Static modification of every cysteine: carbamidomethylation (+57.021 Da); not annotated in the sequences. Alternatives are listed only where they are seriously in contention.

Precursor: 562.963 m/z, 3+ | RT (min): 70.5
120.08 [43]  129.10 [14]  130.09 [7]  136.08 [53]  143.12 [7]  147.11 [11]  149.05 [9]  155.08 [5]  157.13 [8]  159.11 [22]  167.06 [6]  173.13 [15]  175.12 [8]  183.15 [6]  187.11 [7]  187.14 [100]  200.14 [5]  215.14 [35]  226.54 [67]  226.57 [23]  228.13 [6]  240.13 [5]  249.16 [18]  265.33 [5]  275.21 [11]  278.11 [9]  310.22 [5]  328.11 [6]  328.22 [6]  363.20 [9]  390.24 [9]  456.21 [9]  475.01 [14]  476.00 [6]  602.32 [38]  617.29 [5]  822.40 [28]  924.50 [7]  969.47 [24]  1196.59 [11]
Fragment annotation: 120.08 (immonium F) | 129.10 (y1-H2O+) | 130.09 (y1-NH3+) | 136.08 (immonium Y) | 147.11 (y1+) | 187.11 (y3-NH3++) | 187.14 (a2+) | 215.14 (b2+) | 228.13 (GGI internal) | 275.21 (y2+) | 278.11 (YGG internal) | 310.22 (b3-H2O+) | 328.11 (PDD internal) | 328.22 (b3+) | 390.24 (y3+) | 456.21 (PDDK internal) | 602.32 (y5+) | 822.40 (y7+) | 969.47 (y8+) | 1196.59 (y11+)
Candidate peptides:
* TLLYGGIFGYPDDKK | 99%
Calculated mass: 1685.8665 Da | Explained intensity: 63% | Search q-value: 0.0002 | Measured neutral mass: 1685.867 Da | Order not fixed by the main ion series: T1-L2, G5-I7, G9-Y10, P11-D12

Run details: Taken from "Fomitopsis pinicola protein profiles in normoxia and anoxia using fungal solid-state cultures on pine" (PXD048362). This one is from Fomitopsis pinicola. Protease for the digest: trypsin. Measurements were performed with Orbitrap Exploris 480 as the instrument.